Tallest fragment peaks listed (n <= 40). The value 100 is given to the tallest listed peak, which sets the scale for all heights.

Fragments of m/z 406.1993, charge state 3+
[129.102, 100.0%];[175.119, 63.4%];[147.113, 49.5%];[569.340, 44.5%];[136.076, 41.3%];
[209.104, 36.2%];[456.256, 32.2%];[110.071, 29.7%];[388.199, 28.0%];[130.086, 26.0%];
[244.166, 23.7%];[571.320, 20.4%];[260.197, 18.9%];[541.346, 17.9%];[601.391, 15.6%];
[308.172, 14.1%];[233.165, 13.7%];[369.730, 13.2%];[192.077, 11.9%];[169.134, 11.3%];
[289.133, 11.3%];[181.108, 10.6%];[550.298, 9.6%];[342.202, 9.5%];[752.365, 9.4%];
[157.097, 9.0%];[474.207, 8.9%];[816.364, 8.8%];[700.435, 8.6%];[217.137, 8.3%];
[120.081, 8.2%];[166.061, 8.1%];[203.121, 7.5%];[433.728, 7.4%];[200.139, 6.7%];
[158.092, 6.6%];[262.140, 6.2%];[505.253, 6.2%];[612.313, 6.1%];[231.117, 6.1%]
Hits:
1. GVIMGM[Oxidation]HNVDK (fairly confident)
2. GVIM[Oxidation]GMHNVDK (doubtful)
The site of the modification is ambiguous.
Modifications: oxidation on M6 | Theoretical neutral mass: 1215.5740 Da | Precursor mass error: +1.7 ppm | Protein match: Isocitrate dehydrogenase [NADP] (GQ588_09790, A0A857DJC6) | Residues: 175-185
Labelled peaks for the leading candidate: 129.102 -> a2 | 147.113 -> y1 | 110.071 -> H immonium | 130.086 -> y1-NH3 | 181.108 -> y3 2+ | 752.365 -> y7-CH4SO | 157.097 -> b2 | 474.207 -> y8 2+ | 816.364 -> y7 | 262.140 -> y2 | 612.313 -> y5

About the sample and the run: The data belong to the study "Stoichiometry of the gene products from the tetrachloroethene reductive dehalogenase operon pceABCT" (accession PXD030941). Organism: Dehalobacter restrictus. Protein digestion was performed with trypsin. Acquisition details: instrument Orbitrap Exploris 480, fragmentation HCD.